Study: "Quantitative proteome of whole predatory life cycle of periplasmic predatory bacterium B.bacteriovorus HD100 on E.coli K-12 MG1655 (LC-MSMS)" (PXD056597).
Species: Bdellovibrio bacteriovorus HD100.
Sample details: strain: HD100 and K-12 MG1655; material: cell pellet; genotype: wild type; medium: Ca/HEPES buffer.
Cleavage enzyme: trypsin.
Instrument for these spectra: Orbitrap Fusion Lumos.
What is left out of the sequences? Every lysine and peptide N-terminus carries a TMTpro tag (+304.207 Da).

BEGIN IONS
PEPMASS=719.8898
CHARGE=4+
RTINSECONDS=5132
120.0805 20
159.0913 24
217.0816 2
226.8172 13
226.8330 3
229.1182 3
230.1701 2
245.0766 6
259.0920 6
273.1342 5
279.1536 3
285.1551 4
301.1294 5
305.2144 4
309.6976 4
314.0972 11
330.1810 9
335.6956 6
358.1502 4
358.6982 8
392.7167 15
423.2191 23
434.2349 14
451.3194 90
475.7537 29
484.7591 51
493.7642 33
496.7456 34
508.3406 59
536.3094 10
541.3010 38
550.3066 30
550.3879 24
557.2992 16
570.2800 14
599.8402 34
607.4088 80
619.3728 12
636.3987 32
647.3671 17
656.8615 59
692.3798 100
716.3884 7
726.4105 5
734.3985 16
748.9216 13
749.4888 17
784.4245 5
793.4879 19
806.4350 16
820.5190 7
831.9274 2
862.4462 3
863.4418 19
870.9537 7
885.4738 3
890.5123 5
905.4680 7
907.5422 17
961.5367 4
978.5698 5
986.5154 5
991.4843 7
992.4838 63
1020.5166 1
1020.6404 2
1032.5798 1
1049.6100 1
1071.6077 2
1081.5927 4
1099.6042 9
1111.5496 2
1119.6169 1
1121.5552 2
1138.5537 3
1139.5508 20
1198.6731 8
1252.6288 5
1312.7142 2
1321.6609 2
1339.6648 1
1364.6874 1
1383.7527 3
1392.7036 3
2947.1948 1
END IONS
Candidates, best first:
1. DHINTTIVNAIDESAANWGVK | 99%
Cleavages seen: 18 of 20
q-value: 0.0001
Source protein: Putative membrane protein with protease subunit (Bd2675, Q6MJU3)
Position in protein: 138-158
Taxon: Bdellovibrio bacteriovorus
Annotated peaks:
mz,ion
692.3798,b10 2+
451.3194,y1
607.4088,y3
656.8615,b9 2+
484.7591,b6-H2O 2+
541.3010,b7-H2O 2+
599.8402,b8 2+
493.7642,b6 2+
550.3066,b7 2+
550.3879,y2
159.0913,imm W
793.4879,y4
557.2992,b2
806.4350,b12 2+
392.7167,b4 2+
434.2349,b5-H2O 2+
748.9216,b11 2+
1099.6042,b7
1198.6731,b8
870.9537,b13 2+
905.4680,b14-H2O 2+
245.0766,internal DE
335.6956,b3 2+
273.1342,internal NW-CO
890.5123,y5-NH3
986.5154,b6
784.4245,b4
301.1294,internal NW
978.5698,y6
305.2144,cleaved tag
358.1502,internal NWG
961.5367,y6-NH3
1081.5927,b7-H2O
285.1551,internal VNA
279.1536,b2 2+
885.4738,b5
229.1182,internal ID
1383.7527,b10
862.4462,b13-NH3 2+
217.0816,internal ES
1312.7142,b9
1071.6077,a7
1032.5798,y7-NH3
1119.6169,y8-NH3
1049.6100,y7
Likely interfering peptide: GVDASEEFLSALQGK (3+), giving y2 508.3406, y3 636.3987, b4 647.3671, b5 734.3985, y5 820.5190, b6 863.4418, b7 992.4838, y7 1020.6404, b8 1139.5508, b9 1252.6288, b10 1339.6648